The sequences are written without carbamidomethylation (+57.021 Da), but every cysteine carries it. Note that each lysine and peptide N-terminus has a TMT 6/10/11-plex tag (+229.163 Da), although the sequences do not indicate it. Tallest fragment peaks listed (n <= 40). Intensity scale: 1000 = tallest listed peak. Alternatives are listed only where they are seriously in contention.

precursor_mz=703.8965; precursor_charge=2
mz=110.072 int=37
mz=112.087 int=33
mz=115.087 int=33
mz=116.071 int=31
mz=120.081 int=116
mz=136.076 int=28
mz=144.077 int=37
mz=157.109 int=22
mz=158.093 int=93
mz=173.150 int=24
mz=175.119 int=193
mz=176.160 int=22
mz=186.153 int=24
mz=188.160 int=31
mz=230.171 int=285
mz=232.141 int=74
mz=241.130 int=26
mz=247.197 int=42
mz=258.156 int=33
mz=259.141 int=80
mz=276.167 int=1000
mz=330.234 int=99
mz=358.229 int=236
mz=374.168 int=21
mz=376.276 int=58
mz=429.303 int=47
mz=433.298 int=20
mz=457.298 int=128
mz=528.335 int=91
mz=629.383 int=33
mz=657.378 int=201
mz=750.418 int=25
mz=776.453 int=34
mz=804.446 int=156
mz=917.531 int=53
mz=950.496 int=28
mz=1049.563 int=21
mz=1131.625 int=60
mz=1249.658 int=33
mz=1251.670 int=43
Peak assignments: Imm-R-NH3 = 112.087; Imm-F = 120.081; y1-H2O = 157.109; y1-NH3 = 158.093; y1 = 175.119; whole tag = 230.171; y2-H2O = 258.156; y2-NH3 = 259.141; y2 = 276.167; a1 = 330.234; b1 = 358.229; y3-NH3 = 374.168; a2 = 429.303; b2 = 457.298; b3 = 528.335; a4 = 629.383; b4 = 657.378; y6 = 750.418; a5 = 776.453; b5 = 804.446; b6 = 917.531; y8 = 950.496; y9 = 1049.563; b8 = 1131.625
Match: QVAEFIVDTR (0.99)
PTMs: only the fixed ones
Formula: C60[13C]4H104N15[15N]O19
Theoretical neutral mass: 1405.7768 Da
Precursor mass error: +1.2 ppm
Share of listed intensity explained: 85%
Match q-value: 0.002
Source protein: Filamin-C (Flnc, Q8VHX6)
Residues: 2059-2068
Taxon: Mus musculus
Observed mass: 1405.778 Da
Termini: one end was not made by the enzyme
Residues the ladder does not order: V7-D8

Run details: Species: Mus musculus. The sample: strain: C57BL/6 background; material: tibialis anterior muscle; health: mixed: healthy and Duchenne muscular dystrophy models; multiplexed genotypes: wild type, mdx, mdx52 (3 mice each); fraction: IEF fraction 37. Digested with trypsin. The instrument was Q Exactive, and the fragmentation method was HCD.